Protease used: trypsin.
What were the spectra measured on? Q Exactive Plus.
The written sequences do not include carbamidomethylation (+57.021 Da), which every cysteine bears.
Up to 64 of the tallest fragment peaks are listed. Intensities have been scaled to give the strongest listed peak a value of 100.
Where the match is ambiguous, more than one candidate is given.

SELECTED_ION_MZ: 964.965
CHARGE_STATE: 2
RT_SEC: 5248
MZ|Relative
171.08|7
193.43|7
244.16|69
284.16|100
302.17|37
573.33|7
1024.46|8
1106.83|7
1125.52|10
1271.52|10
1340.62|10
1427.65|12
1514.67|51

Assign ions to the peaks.
- b2-H2O, 171.08
- y2, 244.16
- b3-H2O, 284.16
- b3, 302.17
- y5, 573.33
- y8, 1024.46
- y9, 1125.52
- y11, 1340.62
- y12, 1427.65
- y13, 1514.67

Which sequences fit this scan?
1. STLISSSQTCQYTLDPK (confident)

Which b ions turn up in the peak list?
b3.

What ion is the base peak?
At m/z 284.16: b3-H2O, corresponding to the first 3 residues (STL), charge 1+ after loss of water.